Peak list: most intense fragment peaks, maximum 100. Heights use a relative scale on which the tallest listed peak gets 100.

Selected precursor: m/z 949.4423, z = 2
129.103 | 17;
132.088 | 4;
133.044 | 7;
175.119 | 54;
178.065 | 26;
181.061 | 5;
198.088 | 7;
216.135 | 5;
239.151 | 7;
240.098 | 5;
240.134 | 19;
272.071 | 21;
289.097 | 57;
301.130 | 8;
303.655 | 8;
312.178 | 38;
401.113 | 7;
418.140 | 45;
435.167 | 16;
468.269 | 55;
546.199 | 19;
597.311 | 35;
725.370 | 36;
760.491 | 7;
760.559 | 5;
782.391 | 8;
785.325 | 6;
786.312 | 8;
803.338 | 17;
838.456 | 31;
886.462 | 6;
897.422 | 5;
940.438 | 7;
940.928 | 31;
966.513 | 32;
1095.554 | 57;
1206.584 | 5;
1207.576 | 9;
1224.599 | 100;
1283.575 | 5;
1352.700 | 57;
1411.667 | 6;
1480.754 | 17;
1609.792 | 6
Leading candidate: C(cam)QEQKEEQLQEGVHR, very high, 99%
Formula: C76H124N26O29S
Intensity explained: 82%
Bond coverage: 12 of 14
Measured neutral mass: 1896.870 Da
Annotated peaks:
mz,ion
133.04,a1
175.12,y1
272.07,b2-NH3
289.10,b2
312.18,y2
401.11,b3-NH3
418.14,b3
468.27,y4
546.20,b4
597.31,y5
725.37,y6
785.33,b6-H2O
786.31,b6-NH3
803.34,b6
838.46,y7
940.44,precursor-H2O++
940.93,precursor-NH3++
966.51,y8
1095.55,y9
1206.58,y10-H2O
1207.58,y10-NH3
1224.60,y10
1283.58,b10-H2O
1352.70,y11
1480.75,y12
1609.79,y13

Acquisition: Recorded for this sample: material: SDS-PAGE gel band of immunoprecipitate; treatment: immunoprecipitation with monoclonal antibody; extract: antibody pull-down, in-gel digest. Digested with trypsin. Which fragmentation method? HCD.